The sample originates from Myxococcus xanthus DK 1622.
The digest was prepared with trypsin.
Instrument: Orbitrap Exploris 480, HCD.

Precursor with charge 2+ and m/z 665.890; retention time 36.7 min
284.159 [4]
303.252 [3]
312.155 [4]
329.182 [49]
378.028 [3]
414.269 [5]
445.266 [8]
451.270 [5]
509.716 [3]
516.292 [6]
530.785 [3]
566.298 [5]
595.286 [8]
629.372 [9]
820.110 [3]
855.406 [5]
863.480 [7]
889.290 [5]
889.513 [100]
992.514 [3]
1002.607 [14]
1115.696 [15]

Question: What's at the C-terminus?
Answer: Arginine (R).

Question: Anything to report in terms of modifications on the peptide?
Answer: The answer is no.

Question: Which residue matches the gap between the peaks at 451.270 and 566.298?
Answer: With a residue mass of 115.027, aspartate (D) matches the gap of 115.028.

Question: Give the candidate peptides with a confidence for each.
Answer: SQLLPLIDLYR, secure

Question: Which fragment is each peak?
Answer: 451.270 -> y3, 566.298 -> y4, 889.513 -> y7, 445.266 -> y7++, 1002.607 -> y8, 1115.696 -> y9, 329.182 -> b3, 312.155 -> b3-NH3, 863.480 -> b8-NH3

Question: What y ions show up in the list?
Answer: y3, y4, y7, y8 and y9.